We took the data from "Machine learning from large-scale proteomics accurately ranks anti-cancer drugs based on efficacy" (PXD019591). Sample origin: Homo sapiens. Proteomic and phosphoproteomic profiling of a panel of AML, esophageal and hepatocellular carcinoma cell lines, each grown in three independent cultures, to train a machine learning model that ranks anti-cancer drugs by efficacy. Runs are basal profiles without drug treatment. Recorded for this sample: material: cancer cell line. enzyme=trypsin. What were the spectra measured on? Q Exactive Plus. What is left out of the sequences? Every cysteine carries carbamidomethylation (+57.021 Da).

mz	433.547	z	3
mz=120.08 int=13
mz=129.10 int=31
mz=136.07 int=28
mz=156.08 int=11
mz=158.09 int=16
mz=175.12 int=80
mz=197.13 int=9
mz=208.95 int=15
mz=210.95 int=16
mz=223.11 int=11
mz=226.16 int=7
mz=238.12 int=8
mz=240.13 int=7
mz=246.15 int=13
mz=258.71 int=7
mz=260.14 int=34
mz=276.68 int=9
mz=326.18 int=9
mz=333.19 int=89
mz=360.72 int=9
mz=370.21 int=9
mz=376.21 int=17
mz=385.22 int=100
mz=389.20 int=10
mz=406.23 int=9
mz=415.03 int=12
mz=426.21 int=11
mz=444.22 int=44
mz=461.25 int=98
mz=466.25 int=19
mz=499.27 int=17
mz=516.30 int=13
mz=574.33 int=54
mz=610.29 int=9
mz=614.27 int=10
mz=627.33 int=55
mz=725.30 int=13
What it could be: {"KMS[+79.9663]LGQLQSAR": "very high"}
Theoretical neutral mass: 1297.6214 Da | Matched intensity: 56% | Bond coverage: 6 of 10 | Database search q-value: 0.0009 | Neutral mass: 1297.619 Da | Order not fixed by the main ion series: K1-M2, S3-Q6
Fragment matches: 175.12 (y1), 246.15 (y2), 333.19 (y3), 461.25 (y4), 574.33 (y5), 260.14 (b2), 725.30 (b6), 158.09 (y1-NH3), 444.22 (y4-NH3), 499.27 (b5-H3PO4), 627.33 (b6-H3PO4)